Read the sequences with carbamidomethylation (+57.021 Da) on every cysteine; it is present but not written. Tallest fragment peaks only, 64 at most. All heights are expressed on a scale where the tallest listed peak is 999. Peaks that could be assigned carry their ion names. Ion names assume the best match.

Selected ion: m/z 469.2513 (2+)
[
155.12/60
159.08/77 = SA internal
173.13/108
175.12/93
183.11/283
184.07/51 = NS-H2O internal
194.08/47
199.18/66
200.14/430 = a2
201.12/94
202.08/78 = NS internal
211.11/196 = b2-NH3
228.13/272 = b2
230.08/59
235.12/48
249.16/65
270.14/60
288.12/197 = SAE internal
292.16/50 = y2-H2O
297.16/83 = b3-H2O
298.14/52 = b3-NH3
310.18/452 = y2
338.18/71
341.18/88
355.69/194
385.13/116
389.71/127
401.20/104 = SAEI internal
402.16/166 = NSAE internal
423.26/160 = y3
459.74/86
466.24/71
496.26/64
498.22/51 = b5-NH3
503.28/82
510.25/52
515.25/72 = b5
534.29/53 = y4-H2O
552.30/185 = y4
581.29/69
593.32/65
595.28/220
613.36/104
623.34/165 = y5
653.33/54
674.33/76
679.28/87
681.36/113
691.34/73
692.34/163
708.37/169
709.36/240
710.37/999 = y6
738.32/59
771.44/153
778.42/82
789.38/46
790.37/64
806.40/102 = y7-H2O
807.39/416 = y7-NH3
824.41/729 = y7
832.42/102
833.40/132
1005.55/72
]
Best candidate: LNSAEIYK - 0.99
Mods: none
Molecular formula: C42H68N10O14
Theoretical neutral mass: 936.4916 Da
Share of listed intensity explained: 56%
Bond coverage: 6 of 7
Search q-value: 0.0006
Protein: Vacuolar morphogenesis protein 6 (VAM6, Q07468)
Position in protein: 915-922
Measured neutral mass: 936.488 Da
Order not fixed by the main ion series: Y7-K8

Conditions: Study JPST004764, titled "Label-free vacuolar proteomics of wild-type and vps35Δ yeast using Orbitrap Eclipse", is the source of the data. Source organism: Saccharomyces cerevisiae. Sample details: strain: BY4741; material: isolated vacuoles; genotype: vps35 deletion; time: stationary phase. Enzymatic digestion was performed using trypsin. Run on Orbitrap Eclipse, fragmented with HCD.